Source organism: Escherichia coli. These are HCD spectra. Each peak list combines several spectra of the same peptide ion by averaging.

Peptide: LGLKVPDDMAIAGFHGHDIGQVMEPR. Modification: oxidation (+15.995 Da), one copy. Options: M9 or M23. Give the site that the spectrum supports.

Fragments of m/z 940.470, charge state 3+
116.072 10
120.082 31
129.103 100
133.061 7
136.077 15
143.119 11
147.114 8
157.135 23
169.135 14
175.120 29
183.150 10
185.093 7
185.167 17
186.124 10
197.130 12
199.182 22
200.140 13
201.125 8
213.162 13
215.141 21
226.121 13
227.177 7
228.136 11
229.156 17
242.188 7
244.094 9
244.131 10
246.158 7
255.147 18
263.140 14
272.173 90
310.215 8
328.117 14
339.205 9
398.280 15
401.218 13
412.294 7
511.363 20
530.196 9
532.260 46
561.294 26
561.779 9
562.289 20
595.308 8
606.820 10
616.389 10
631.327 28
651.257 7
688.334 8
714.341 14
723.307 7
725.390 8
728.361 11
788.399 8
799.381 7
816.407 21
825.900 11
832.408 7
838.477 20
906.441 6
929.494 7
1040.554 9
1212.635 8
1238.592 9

What is seen for y4 at 532.260, y5 at 631.327 and y7 at 816.407 fits M9 and does not fit M23. M9 is the site: LGLKVPDDM(ox)AIAGFHGHDIGQVMEPR.

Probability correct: 0.98
Peak identities: {"120.08": "imm. F", "143.12": "a2", "175.12": "y1", "255.15": "y2-NH3", "272.17": "y2", "328.12": "internal-PDD", "398.28": "internal-GLKV", "401.22": "y3", "412.29": "b4", "511.36": "b5", "532.26": "y4", "631.33": "y5", "688.33": "y12++", "799.38": "y7-NH3", "816.41": "y7", "825.90": "y15++", "838.48": "b8", "929.49": "y8", "1238.59": "y11"}